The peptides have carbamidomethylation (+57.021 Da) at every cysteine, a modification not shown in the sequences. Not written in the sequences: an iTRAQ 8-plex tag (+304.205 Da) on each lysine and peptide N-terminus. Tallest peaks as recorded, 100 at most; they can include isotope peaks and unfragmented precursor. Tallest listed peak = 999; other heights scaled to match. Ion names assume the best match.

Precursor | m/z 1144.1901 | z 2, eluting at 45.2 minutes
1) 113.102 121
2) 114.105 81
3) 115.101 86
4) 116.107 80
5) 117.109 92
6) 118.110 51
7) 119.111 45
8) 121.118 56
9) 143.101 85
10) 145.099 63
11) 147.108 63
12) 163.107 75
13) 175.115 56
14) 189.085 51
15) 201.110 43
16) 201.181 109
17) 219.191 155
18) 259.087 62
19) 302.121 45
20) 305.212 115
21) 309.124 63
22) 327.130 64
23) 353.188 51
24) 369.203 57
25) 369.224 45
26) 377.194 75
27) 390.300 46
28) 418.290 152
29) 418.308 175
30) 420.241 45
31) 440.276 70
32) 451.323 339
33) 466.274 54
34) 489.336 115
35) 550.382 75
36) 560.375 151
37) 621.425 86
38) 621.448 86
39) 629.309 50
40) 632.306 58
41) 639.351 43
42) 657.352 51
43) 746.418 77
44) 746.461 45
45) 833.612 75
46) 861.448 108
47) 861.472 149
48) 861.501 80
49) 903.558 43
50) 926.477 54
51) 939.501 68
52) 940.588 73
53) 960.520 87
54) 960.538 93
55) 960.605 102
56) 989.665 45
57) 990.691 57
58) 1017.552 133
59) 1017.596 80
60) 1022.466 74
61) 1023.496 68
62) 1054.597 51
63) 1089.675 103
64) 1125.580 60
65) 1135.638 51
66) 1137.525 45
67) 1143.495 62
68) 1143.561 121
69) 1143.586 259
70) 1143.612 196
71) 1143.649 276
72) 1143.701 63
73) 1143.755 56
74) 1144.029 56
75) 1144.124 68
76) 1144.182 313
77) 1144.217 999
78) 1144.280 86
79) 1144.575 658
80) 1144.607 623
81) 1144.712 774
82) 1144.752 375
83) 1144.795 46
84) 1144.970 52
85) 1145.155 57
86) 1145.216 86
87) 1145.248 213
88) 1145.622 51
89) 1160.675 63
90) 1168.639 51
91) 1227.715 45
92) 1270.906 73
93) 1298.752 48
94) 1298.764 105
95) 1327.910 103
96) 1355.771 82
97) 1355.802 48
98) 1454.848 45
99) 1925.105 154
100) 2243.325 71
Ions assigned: 451.323 y1, 550.382 y2, 621.425 y3, 989.665 y7, 418.290 b1, 489.336 b2, 560.375 b3, 861.472 b6, 960.538 b7, 1017.552 b8, 1227.715 b10, 1298.752 b11, 1355.771 b12, 1454.848 b13, 390.300 a1, 305.212 cleaved tag, 113.102 reporter ion, 114.105 reporter ion, 116.107 reporter ion, 117.109 reporter ion, 118.110 reporter ion, 119.111 reporter ion, 121.118 reporter ion
Potential peptides:
- IAAGEDVGPLAGVLVAVK, 0.99
Modifications: only the fixed ones
Formula: C90[13C]14H179N25[15N]2O29
Protein match: Glutamyl-tRNA(Gln) amidotransferase subunit A, chloroplastic/mitochondrial (GATA, A0A445EUX0)
Protein positions: 101-118
Measured neutral mass: 2286.366 Da
Residues the ladder does not order: G4-D6, P9-L10, L14-V15

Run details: organism=Arachis hypogaea. Experimental condition: run type: fraction series; material: shell; extract: high-pH reversed-phase peptide fraction; itraq channels: mixed treatment conditions. Cleaved with trypsin. Acquisition was done on TripleTOF 5600.